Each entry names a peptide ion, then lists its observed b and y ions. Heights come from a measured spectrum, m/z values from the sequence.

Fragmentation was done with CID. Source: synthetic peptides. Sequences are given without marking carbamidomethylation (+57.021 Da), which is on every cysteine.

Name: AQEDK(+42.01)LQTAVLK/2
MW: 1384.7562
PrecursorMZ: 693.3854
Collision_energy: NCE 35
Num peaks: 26
200.103 6 b2+
260.197 22 y2+
329.146 10 b3+
359.265 22 y3+
430.302 19 y4+
444.173 9 b4+
471.803 2 y8++
514.256 2 b9++
529.316 1 y9++
531.350 44 y5+
563.791 2 b10++
593.838 16 y10++
614.278 21 b5+
620.333 1 b11++
657.867 10 y11++
659.409 63 y6+
727.362 24 b6+
772.493 55 y7+
855.421 18 b7+
942.598 32 y8+
956.468 11 b8+
1027.505 18 b9+
1057.625 55 y9+
1126.574 35 b10+
1186.668 100 y10+
1239.658 22 b11+

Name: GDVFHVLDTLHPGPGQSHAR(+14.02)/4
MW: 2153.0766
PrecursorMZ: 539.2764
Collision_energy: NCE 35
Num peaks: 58
173.056 1 b2+
189.135 2 y1+
199.119 2 y3++
242.635 4 y4++
260.172 3 y2+
272.124 3 b3+
307.495 3 y9+++
335.175 1 y6++
353.181 16 y10+++
383.701 16 y7++
384.706 4 b7++
390.876 4 y11+++
397.231 5 y3+
412.212 7 y8++
419.193 5 b4+
424.558 42 y12+++
444.563 2 b12+++
460.738 100 y9++
462.901 3 y13+++
463.570 23 b13+++
484.263 10 y4+
492.743 6 b9++
495.921 6 b14+++
500.595 15 y14+++
514.928 8 b15+++
529.268 22 y10++
533.618 2 y15+++
549.285 3 b10++
556.251 6 b5+
557.614 2 b16+++
579.304 34 y16+++
585.810 3 y11++
586.625 3 b17+++
612.321 4 y5+
617.814 24 b11++
628.327 18 y17+++
632.311 2 b18+++
636.334 5 y12++
655.320 6 b6+
655.990 6 b19+++
661.350 8 y18+++
666.341 17 b12++
669.343 4 y6+
693.847 17 y13++
694.852 19 b13++
743.378 2 b14++
750.389 9 y14++
766.395 2 y7+
768.404 2 b7+
771.889 4 b15++
799.924 5 y15++
823.417 3 y8+
835.918 3 b16++
879.434 2 b17++
883.431 13 b8+
920.470 1 y9+
984.479 2 b9+
1097.563 8 b10+

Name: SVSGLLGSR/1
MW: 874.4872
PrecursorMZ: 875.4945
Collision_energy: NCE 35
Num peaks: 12
262.151 20 y2+
319.172 34 y3+
331.161 14 b4+
432.257 49 y4+
444.245 57 b5+
545.341 49 y5+
557.329 71 b6+
602.362 100 y6+
614.351 37 b7+
689.394 97 y7+
701.383 37 b8+
788.462 46 y8+

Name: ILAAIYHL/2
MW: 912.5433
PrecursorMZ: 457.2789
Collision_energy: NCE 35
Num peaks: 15
132.102 1 y1+
227.175 36 b2+
269.161 2 y2+
298.213 9 b3+
344.195 2 y6++
369.250 8 b4+
391.732 36 b7++
400.737 2 y7++
432.224 12 y3+
482.334 7 b5+
545.308 12 y4+
616.345 15 y5+
687.382 100 y6+
782.456 12 b7+
800.466 5 y7+

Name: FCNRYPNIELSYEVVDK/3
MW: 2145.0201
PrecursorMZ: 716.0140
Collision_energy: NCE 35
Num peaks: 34
230.642 4 y4++
262.140 5 y2+
308.106 6 b2+
361.208 7 y3+
371.160 2 b5++
376.695 3 y6++
419.687 5 b6++
460.277 13 y4+
476.708 28 b7++
533.250 48 b8++
541.274 5 y9++
578.250 9 b4+
589.319 49 y5+
597.772 59 b9++
654.314 66 b10++
697.830 25 b11++
703.364 27 y12++
741.314 21 b5+
752.383 44 y6+
779.361 5 b12++
784.896 7 y13++
838.366 4 b6+
839.415 100 y7+
843.883 11 b13++
862.946 2 y14++
893.417 13 b14++
919.968 52 y15++
942.951 13 b15++
952.499 99 y8+
1000.465 13 b16++
1065.493 12 b8+
1081.541 49 y9+
1194.625 15 y10+
1308.668 2 y11+

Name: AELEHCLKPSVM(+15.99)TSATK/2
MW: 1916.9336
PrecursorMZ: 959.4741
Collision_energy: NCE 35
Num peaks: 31
319.198 1 y3+
406.230 4 y4+
443.214 3 b4+
507.277 5 y5+
539.771 5 b9++
580.273 16 b5+
654.313 8 y6+
669.841 4 y12++
706.339 25 b12++
738.371 38 y13++
740.303 33 b6+
753.381 4 y7+
756.863 1 b13++
800.379 3 b14++
802.892 4 y14++
835.897 14 b15++
840.413 4 y8+
853.387 57 b7+
859.434 21 y15++
886.421 13 b16++
923.956 4 y16++
937.466 100 y9+
981.482 47 b8+
1065.561 25 y10+
1165.567 3 b10+
1178.645 14 y11+
1264.635 8 b11+
1338.676 14 y12+
1411.671 4 b12+
1475.734 4 y13+
1512.719 1 b13+

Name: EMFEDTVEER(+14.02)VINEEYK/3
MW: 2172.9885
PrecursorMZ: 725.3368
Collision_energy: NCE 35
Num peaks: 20
261.090 2 b2+
310.176 2 y2+
398.198 2 y6++
532.790 7 y8++
537.201 1 b4+
568.261 2 y4+
597.312 13 y9++
640.777 3 b10++
652.228 2 b5+
661.833 26 y10++
682.304 18 y5+
690.311 2 b11++
711.367 16 y11++
753.276 2 b6+
761.891 23 y12++
795.388 17 y6+
819.404 100 y13++
883.926 69 y14++
894.457 5 y7+
957.460 61 y15++

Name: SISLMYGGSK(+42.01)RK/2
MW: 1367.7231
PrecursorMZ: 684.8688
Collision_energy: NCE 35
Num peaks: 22
201.123 4 b2+
288.155 7 b3+
303.214 2 y2+
337.701 3 y6++
401.239 8 b4+
419.233 8 y7++
473.319 4 y3+
484.753 14 y8++
532.280 5 b5+
533.766 1 b10++
541.295 19 y9++
560.352 6 y4+
584.811 87 y10++
611.816 2 b11++
617.373 18 y5+
641.353 5 y11++
674.394 76 y6+
837.458 100 y7+
968.498 51 y8+
1081.582 7 y9+
1168.614 20 y10+
1222.625 8 b11+

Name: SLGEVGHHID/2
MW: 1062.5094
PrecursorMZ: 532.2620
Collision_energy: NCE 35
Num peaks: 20
201.123 14 b2+
247.129 6 y2+
258.145 9 b3+
339.172 5 y6++
384.188 16 y3+
387.187 17 b4+
403.693 4 y7++
409.201 18 b8++
432.204 100 y8++
465.743 70 b9++
486.256 13 b5+
488.746 15 y9++
521.247 15 y4+
543.277 5 b6+
578.268 48 y5+
677.337 46 y6+
680.336 9 b7+
806.379 8 y7+
817.395 32 b8+
863.401 66 y8+